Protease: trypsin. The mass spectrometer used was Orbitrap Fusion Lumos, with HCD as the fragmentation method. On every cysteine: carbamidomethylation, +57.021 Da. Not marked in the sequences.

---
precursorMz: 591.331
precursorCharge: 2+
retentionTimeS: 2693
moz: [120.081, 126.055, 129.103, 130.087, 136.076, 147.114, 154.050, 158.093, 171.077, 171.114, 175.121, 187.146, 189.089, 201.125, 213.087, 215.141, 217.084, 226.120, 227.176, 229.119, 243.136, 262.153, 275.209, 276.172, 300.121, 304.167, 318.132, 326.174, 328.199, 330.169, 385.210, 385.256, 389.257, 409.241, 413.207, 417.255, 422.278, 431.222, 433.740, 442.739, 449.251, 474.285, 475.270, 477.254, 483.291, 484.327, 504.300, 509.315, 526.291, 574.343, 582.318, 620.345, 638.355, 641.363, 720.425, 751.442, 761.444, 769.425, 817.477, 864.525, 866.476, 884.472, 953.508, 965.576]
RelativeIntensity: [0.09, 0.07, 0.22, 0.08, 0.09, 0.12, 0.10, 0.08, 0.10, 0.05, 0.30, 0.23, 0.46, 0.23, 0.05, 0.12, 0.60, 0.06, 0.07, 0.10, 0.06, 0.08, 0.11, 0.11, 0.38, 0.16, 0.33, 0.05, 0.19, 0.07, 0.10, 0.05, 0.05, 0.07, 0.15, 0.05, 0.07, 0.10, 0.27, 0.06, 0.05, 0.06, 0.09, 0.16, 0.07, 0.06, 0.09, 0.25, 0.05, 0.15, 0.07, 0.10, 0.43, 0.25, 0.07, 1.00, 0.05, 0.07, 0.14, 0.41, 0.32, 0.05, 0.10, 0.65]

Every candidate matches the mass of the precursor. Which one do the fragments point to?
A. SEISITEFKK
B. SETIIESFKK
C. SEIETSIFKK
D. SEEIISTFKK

Answer: B, SETIIESFKK. Matched b and y ions: 7 for A, 11 for B, 7 for C and 6 for D.

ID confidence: very high, 99%
Fragment ions:
  120.08 imm(F)
  129.10 y1-18
  130.09 y1-17
  147.11 y1
  187.15 internal TI-28
  189.09 a2
  215.14 internal TI
  217.08 b2
  227.18 internal II
  243.14 internal IE
  275.21 y2
  276.17 internal FK
  300.12 b3-18
  318.13 b3
  330.17 internal IES
  413.21 b4-18
  422.28 y3
  431.22 b4
  474.29 y8-18^2
  483.29 y8^2
  509.32 y4
  526.29 b5-18
  582.32 prec-18^2
  620.35 y5-18
  638.36 y5
  751.44 y6
  864.53 y7
  965.58 y8